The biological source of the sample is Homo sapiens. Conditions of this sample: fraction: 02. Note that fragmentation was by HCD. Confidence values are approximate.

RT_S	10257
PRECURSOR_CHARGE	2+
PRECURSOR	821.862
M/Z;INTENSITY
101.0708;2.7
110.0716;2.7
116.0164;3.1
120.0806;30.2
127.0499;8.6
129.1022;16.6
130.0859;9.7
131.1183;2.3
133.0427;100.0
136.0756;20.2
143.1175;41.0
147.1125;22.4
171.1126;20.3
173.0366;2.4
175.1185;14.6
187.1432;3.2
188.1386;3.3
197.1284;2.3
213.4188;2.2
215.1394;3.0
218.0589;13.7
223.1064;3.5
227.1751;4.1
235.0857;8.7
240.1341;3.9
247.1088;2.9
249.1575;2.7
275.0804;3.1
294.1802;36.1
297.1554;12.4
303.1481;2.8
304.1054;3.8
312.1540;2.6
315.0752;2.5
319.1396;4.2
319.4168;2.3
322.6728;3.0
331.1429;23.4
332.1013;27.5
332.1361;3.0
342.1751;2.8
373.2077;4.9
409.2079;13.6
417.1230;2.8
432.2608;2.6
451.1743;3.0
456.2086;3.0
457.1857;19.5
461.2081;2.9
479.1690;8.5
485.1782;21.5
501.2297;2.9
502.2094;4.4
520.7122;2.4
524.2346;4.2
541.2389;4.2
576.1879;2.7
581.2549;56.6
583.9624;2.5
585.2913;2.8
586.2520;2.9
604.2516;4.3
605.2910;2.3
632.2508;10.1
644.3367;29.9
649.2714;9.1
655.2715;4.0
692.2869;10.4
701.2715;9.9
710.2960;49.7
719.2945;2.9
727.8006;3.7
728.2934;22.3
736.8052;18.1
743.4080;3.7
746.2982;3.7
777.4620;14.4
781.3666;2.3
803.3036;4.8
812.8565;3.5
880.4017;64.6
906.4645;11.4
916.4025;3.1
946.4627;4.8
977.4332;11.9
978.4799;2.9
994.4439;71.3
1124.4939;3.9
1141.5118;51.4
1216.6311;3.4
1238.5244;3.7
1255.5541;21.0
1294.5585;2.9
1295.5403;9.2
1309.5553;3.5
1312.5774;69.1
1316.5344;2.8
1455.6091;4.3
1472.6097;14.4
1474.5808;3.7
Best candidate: GLC[Carbamidomethyl]GNFNGLEGDDFK
Match confidence: 99%
PTMs: carbamidomethylation on C3
Elemental formula: C70H103N19O25S
Theoretical neutral mass: 1641.7093 Da
Cleavages seen: 12 of 14
Protein match: Mucin-2 (MUC2, Q02817)
Taxon: Homo sapiens
Neutral mass: 1641.709 Da
Stretches of unproven order: G1-L2, G8-L9
Marked peaks:
mz,ion
147.1125,y1
294.1802,y2
409.2079,y3
524.2346,y4
581.2549,y5
710.2960,y6
880.4017,y8
994.4439,y9
1141.5118,y10
1255.5541,y11
1312.5774,y12
1472.6097,y13
736.8052,y13++
171.1126,b2
331.1429,b3
502.2094,b5
649.2714,b6
129.1022,y1-H2O
130.0859,y1-NH3
692.2869,y6-H2O
1124.4939,y10-NH3
1238.5244,y11-NH3
1294.5585,y12-H2O
1295.5403,y12-NH3
727.8006,y13-H2O++
728.2934,y13-NH3++
485.1782,b5-NH3
632.2508,b6-NH3
916.4025,b9-NH3
143.1175,a2
303.1481,a3
812.8565,precursor-H2O++
218.0589,internal C[Carbamidomethyl]G
319.1396,internal GNF
332.1013,internal C[Carbamidomethyl]GN
417.1230,internal EGDD
479.1690,internal C[Carbamidomethyl]GNF
120.0806,immonium F
133.0427,immonium C(cam)